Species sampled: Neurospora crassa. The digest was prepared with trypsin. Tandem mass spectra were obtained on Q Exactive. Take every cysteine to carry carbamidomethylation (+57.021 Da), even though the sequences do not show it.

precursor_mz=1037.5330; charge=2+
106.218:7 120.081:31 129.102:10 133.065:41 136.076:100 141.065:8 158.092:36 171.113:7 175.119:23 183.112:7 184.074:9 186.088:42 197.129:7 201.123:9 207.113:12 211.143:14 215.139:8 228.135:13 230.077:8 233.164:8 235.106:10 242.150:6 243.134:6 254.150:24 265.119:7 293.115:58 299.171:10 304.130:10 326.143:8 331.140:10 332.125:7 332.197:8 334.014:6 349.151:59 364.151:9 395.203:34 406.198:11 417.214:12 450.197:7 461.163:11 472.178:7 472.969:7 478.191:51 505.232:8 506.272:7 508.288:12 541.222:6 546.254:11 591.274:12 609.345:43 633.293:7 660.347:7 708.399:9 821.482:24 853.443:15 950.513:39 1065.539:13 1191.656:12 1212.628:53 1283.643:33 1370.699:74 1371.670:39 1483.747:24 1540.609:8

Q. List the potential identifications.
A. NAYELLSAFDELVTLGYR [0.99]

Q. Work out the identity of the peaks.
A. 120.081: Imm-F, 136.076: Imm-Y, 158.092: a2, 171.113: int LG, 175.119: y1, 183.112: int LS-H2O, 186.088: b2, 197.129: int TL-H2O, 201.123: int LS, 207.113: int AY-CO, 215.139: int TL, 235.106: int AY, 243.134: int EL, 265.119: int YE-CO, 293.115: int YE, 331.140: b3-H2O, 332.125: b3-NH3, 349.151: b3, 364.151: int AYE, 395.203: y3, 406.198: int YEL, 450.197: a4, 461.163: b4-NH3, 478.191: b4, 505.232: int FDEL, 508.288: y4, 591.274: b5, 609.345: y5, 708.399: y6, 821.482: y7, 950.513: y8, 1065.539: y9, 1212.628: y10, 1283.643: y11, 1370.699: y12

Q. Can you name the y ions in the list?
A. y1, y3, y4, y5, y6, y7, y8, y9, y10, y11 and y12.

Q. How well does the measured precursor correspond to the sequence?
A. Against the calculated m/z of 1037.5282, the error is +4.6 ppm.

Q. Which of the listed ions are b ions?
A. b2, b3, b4 and b5.

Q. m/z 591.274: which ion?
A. m/z: 591.274 | Ion: b5 | Description: the first 5 residues (NAYEL), charge 1+